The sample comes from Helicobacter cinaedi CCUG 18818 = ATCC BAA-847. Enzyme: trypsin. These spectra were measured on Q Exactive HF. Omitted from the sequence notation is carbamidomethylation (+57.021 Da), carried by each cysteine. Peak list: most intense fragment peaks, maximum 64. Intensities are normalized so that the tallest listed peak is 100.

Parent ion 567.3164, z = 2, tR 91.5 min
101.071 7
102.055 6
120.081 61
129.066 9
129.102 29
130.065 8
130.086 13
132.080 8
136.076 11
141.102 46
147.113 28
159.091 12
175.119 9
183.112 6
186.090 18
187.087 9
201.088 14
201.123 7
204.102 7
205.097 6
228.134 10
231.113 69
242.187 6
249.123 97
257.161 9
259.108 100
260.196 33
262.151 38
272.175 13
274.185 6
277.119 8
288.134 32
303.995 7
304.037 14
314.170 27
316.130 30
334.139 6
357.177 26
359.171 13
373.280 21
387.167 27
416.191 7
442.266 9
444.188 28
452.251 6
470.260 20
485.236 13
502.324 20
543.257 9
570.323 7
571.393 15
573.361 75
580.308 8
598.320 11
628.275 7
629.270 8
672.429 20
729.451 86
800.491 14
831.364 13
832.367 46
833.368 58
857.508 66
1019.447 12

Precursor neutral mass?
Mass (neutral) 1132.618 Da, computed as (m/z − 1.00728) × 2.

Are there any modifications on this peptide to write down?
Negative.

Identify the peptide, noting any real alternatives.
EFGAGVAEIIK
Posterior probability: 0.99
Lower-ranked matches: none

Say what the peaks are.
259.108 -> b2-H2O, 249.123 -> a2, 729.451 -> y7, 573.361 -> y5, 857.508 -> y9, 120.081 -> imm. F, 260.196 -> y2, 316.130 -> b3-H2O, 129.102 -> y1-H2O, 147.113 -> y1, 444.188 -> b5-H2O, 387.167 -> b4-H2O, 314.170 -> int. AEI, 357.177 -> int. GVAE, 373.280 -> y3, 672.429 -> y6, 502.324 -> y4, 800.491 -> y8, 201.088 -> int. AE, 130.086 -> y1-NH3, 228.134 -> int. AGV, 129.066 -> int. GA, 543.257 -> b6-H2O, 277.119 -> b2, 101.071 -> int. GA-CO, 242.187 -> y2-H2O, 205.097 -> int. FG, 102.055 -> a1, 334.139 -> b3

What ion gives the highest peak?
The peak at m/z 259.108 comes from b2-H2O, that is, the first 2 residues (EF), charge 1+ after loss of water.

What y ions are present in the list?
y1, y2, y3, y4, y5, y6, y7, y8 and y9.